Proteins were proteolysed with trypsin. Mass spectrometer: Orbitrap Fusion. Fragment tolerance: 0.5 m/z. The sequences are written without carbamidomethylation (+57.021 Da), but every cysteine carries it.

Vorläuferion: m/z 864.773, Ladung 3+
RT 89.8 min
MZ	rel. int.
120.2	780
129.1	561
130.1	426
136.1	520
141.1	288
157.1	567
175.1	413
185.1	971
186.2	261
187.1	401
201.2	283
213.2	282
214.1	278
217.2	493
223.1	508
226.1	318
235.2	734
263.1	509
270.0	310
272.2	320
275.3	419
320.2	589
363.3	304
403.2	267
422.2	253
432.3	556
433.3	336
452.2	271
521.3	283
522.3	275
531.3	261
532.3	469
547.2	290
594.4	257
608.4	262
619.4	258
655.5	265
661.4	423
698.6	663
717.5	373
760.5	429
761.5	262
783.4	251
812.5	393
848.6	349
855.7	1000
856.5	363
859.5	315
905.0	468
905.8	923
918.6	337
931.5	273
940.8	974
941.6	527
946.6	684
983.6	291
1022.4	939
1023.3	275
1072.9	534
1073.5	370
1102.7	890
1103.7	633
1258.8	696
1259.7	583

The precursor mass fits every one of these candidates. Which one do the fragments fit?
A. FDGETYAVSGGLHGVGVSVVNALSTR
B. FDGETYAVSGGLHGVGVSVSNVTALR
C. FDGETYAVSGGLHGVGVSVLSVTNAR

Final answer: A, FDGETYAVSGGLHGVGVSVVNALSTR.

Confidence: very strong
Explained peaks: y1 (175.1); y3 (363.3); y5 (547.2); y6 (661.4); y7 (760.5); y8 (859.5); y9 (946.6); y11 (1102.7); y13 (1258.8); y14(2+) (698.6); y16(2+) (783.4); y18(2+) (855.7); y19(2+) (905.0); y20(2+) (940.8); y21(2+) (1022.4); y22(2+) (1072.9); b2 (263.1); b3 (320.2); y20-18(2+) (931.5); a2 (235.2); F immonium (120.2); Y immonium (136.1); y7 isotope (761.5); y11 isotope (1103.7); y13 isotope (1259.7)